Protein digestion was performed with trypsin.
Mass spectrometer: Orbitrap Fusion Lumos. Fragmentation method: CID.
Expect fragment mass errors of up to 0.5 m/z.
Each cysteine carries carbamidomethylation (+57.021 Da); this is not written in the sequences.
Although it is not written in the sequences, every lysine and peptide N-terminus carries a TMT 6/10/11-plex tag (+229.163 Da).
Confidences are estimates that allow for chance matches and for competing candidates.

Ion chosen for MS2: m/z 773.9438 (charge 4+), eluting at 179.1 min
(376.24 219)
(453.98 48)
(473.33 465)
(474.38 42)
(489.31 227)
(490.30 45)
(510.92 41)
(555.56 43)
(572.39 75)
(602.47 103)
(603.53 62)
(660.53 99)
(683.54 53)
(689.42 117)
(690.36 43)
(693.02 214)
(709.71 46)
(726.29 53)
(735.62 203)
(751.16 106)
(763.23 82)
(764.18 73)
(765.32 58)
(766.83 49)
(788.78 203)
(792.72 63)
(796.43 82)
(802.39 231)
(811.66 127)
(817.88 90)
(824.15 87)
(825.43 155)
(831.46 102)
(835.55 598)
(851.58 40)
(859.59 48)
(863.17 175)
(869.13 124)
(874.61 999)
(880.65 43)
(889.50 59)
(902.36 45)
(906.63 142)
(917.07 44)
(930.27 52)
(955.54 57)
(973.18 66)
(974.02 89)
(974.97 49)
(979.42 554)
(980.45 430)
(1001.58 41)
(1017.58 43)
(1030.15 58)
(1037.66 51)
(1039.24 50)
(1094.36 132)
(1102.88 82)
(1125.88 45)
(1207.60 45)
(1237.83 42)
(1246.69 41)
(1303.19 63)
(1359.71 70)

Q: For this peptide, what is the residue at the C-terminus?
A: Lysine, K.

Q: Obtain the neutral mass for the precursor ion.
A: In daltons, 3091.746, from (m/z − 1.00728) × 4.

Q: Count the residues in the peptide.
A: A total of 23 residues.

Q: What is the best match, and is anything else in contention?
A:
- FFRPENITVSSRPSVEQLSSLIK	near certain

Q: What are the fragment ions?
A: 802.39 [b19(3+)]; 489.31 [y2]; 376.24 [y1]; 693.02 [b16(3+)]; 735.62 [b17(3+)]; 1094.36 [y18(2+)]; 869.13 [b21(3+)]; 689.42 [y4]; 602.47 [y3]; 831.46 [b20(3+)]; 974.02 [b15(2+)]; 1102.88 [b17(2+)]; 490.30 [y2 isotope]; 880.65 [y14(2+)]; 1017.58 [y7]; 690.36 [y4 isotope]; 510.92 [b6(2+)]

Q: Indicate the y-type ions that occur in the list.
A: y1, y2, y3, y4, y7, y14 and y18.